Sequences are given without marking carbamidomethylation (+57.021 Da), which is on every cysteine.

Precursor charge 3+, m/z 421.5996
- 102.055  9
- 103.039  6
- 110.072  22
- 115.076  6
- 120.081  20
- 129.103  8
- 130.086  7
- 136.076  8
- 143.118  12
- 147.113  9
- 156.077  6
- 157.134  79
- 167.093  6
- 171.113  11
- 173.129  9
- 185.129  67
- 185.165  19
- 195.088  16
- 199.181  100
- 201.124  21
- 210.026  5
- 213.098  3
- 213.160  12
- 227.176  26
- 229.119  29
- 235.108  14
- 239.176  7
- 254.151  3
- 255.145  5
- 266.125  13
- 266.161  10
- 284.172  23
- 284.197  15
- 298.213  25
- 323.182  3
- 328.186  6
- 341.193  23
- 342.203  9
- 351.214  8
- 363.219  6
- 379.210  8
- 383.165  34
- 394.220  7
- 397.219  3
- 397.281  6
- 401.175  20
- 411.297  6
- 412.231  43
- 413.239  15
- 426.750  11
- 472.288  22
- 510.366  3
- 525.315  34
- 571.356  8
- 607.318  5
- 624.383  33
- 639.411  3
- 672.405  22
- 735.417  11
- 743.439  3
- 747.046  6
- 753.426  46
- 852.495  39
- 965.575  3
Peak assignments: [(147.113, "y1 +K"), (284.172, "y2 +H"), (341.193, "y3 +G"), (412.231, "y4 +A"), (525.315, "y5 +L"), (624.383, "y6 +V"), (753.426, "y7 +E"), (852.495, "y8 +V"), (426.750, "y8^2"), (965.575, "y9 +L"), (227.176, "b2 +LI"), (298.213, "b3 +A"), (411.297, "b4 +L"), (510.366, "b5 +V"), (639.411, "b6 +E"), (129.103, "y1-H2O"), (130.086, "y1-NH3"), (266.161, "y2-H2O"), (323.182, "y3-H2O"), (394.220, "y4-H2O"), (735.417, "y7-H2O"), (199.181, "a2"), (157.134, "internal-IA-CO"), (167.093, "internal-GH-CO"), (185.129, "internal-IA"), (185.165, "internal-LV-CO"), (195.088, "internal-GH"), (201.124, "internal-VE-CO"), (213.160, "internal-LV"), (229.119, "internal-VE"), (266.125, "internal-AGH"), (284.197, "internal-ALV"), (328.186, "internal-VEV"), (342.203, "internal-LVE"), (379.210, "internal-LAGH"), (397.281, "internal-IALV"), (413.239, "internal-ALVE"), (102.055, "immonium E"), (110.072, "immonium H")]
Match: LIALVEVLAGHK [99%]
Chemical formula: C59H103N15O15; Monoisotopic mass: 1261.7758 Da; Share of listed intensity explained: 77%; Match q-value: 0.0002

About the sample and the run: Sample: Macrostomum lignano. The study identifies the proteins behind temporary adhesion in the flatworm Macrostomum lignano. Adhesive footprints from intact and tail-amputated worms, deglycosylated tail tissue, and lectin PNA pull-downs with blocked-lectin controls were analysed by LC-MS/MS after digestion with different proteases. The sample: strain: DV1; material: tail tissue; extract: deglycosylated. The digest was prepared with trypsin. The instrument in this experiment was Q Exactive; ions were fragmented by HCD.